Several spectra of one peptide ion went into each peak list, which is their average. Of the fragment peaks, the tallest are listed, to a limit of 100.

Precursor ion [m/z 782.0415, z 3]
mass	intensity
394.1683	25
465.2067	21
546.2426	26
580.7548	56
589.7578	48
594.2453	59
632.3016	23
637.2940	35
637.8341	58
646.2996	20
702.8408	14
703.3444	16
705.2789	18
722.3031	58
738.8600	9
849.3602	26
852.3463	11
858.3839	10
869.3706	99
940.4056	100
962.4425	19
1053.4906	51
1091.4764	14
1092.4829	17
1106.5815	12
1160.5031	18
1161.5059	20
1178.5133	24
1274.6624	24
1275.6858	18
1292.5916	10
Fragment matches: y3 394.1683, y4 465.2067, y5 594.2453, y6 722.3031, y7 869.3706, y8 940.4056, y9 1053.4906, b6 849.3602, b7 962.4425, b8 1091.4764, b8^2+ 546.2426, b9 1178.5133, b9^2+ 589.7578, b10^2+ 646.2996, b11^2+ 702.8408, y6-17 705.2789, y7-17 852.3463, b9-18 1160.5031, b9-18^2+ 580.7548, b10-18^2+ 637.2940, b11^2+ isotope 703.3444, b8 isotope 1092.4829, b9-18 isotope 1161.5059
Top candidate: C[+57.0215]FLQHYIESILAFQEASC[+57.0215]K [99%]
Mods: carbamidomethylation on C1 and carbamidomethylation on C18
Elemental formula: C105H158N26O31S2
Calculated mass: 2343.1028 Da
Bond coverage: 11 of 18

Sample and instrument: Sample source (organism): Zea mays. The method of fragmentation was CID.